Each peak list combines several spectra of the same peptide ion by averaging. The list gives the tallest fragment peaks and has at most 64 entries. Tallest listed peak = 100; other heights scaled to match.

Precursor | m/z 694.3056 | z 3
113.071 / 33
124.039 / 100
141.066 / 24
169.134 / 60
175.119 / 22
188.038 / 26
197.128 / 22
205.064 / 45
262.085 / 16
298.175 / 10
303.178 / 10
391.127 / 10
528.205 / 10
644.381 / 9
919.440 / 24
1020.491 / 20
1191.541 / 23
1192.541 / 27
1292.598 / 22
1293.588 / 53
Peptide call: GM(ox)GESNPVTGN(deam)TC(cam)DNVKQR (confidence 50%); or GM(ox)GESN(deam)PVTGNTC(cam)DNVKQR (confidence 45%)
Same sequence; the site is what is uncertain.
Assignments, taking the likeliest candidate:
113.071 / 33 n/a
124.039 / 100 n/a
141.066 / 24 b2-CH4SO
169.134 / 60 int PV-CO
175.119 / 22 y1
188.038 / 26 n/a
197.128 / 22 int PV
205.064 / 45 b2
262.085 / 16 b3
298.175 / 10 int PVT
303.178 / 10 y2
391.127 / 10 b4
528.205 / 10 b6-CH4SO
644.381 / 9 y5
919.440 / 24 y7
1020.491 / 20 y8
1191.541 / 23 n/a
1192.541 / 27 y10
1292.598 / 22 n/a
1293.588 / 53 y11

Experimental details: Organism(s): Escherichia coli. MS2 fragmentation method: HCD.